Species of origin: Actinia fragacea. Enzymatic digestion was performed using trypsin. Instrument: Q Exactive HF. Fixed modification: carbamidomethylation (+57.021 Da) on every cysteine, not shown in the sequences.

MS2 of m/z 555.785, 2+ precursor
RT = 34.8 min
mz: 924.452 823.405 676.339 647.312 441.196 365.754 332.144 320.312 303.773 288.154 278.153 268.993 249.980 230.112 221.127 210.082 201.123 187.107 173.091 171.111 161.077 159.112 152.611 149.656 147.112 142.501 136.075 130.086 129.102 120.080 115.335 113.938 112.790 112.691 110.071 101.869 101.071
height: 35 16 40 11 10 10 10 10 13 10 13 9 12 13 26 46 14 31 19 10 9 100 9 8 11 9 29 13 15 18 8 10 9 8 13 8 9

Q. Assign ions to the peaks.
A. 147.112 y1, 278.153 y2, 676.339 y6, 823.405 y7, 924.452 y8, 187.107 b2, 288.154 b3, 129.102 y1-H2O, 130.086 y1-NH3, 159.112 a2, 201.123 int. VT, 120.080 Imm-F

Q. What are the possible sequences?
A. SVTFNANVMK, very strong, 99%

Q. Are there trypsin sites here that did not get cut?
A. No site was missed.

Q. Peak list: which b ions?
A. b2 and b3.